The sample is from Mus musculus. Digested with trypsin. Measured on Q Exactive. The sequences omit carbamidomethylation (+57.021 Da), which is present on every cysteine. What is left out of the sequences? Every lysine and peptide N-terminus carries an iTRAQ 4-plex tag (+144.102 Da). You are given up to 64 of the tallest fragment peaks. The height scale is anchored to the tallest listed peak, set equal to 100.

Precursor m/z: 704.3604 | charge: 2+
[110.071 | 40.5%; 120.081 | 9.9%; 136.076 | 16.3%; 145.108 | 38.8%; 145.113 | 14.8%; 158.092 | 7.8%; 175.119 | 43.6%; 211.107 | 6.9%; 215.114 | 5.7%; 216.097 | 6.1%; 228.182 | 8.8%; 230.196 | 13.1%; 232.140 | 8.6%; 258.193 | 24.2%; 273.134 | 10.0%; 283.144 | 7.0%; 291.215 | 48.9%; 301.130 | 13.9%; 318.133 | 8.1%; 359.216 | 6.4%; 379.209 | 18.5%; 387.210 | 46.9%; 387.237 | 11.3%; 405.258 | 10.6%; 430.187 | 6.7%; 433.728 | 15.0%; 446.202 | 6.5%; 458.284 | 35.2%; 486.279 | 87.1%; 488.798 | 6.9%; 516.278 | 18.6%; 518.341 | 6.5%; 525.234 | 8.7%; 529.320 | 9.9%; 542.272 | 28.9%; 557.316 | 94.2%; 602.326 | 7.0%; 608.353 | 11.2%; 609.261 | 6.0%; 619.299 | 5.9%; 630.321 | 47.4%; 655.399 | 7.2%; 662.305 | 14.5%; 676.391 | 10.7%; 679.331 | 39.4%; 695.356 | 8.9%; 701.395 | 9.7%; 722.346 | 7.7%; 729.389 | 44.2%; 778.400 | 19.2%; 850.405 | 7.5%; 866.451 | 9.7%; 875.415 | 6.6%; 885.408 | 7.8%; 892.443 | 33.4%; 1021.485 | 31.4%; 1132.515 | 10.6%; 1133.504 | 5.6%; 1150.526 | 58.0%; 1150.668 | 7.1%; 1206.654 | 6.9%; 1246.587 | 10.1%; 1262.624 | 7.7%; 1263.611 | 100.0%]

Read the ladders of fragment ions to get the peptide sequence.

The precursor sits at m/z 704.3604 with charge 2+, so the neutral mass is 1406.706 Da.

From a start of water plus a proton (19.018), the y ions read from the C-terminal end:
y1 175.119: +156.101 = R
y2 232.140: +57.021 = G
y3 379.209: +147.069 = F
y4 542.272: +163.063 = Y
y5 679.331: +137.059 = H
y6 778.400: +99.069 = V
y7 892.443: +114.043 = N
y8 1021.485: +129.042 = E
y9 1150.526: +129.041 = E
From the last y ion to the whole peptide (MH+): 257.19 = L/I with the terminal +144.10

b ladder (N-terminus first), start = proton (1.007):
b1 258.193: +257.186 = L/I with the terminal +144.10
b2 387.237: +129.044 = E
b3 516.278: +129.041 = E
b4 630.321: +114.043 = N
b5 729.389: +99.068 = V
b6 866.451: +137.062 = H

It matches LEENVHYFGR, which is 1406.706 Da by calculation. Telling L from I takes more than these masses.

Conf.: near certain
Labelled peaks:
| m/z | ion |
|---|---|
| 175.119 | y1 |
| 232.140 | y2 |
| 379.209 | y3 |
| 542.272 | y4 |
| 679.331 | y5 |
| 778.400 | y6 |
| 892.443 | y7 |
| 1021.485 | y8 |
| 1150.526 | y9 |
| 258.193 | b1 |
| 387.237 | b2 |
| 516.278 | b3 |
| 630.321 | b4 |
| 729.389 | b5 |
| 866.451 | b6 |
| 433.728 | b6^2 |
| 158.092 | y1-17 |
| 215.114 | y2-17 |
| 662.305 | y5-17 |
| 875.415 | y7-17 |
| 1132.515 | y9-18 |
| 1133.504 | y9-17 |
| 230.196 | a1 |
| 602.326 | a4 |
| 701.395 | a5 |
| 695.356 | precursor-18^2 |
| 273.134 | int HY-28 |
| 301.130 | int HY |
| 110.071 | Imm-H |
| 120.081 | Imm-F |
| 136.076 | Imm-Y |
| 145.108 | tag ion |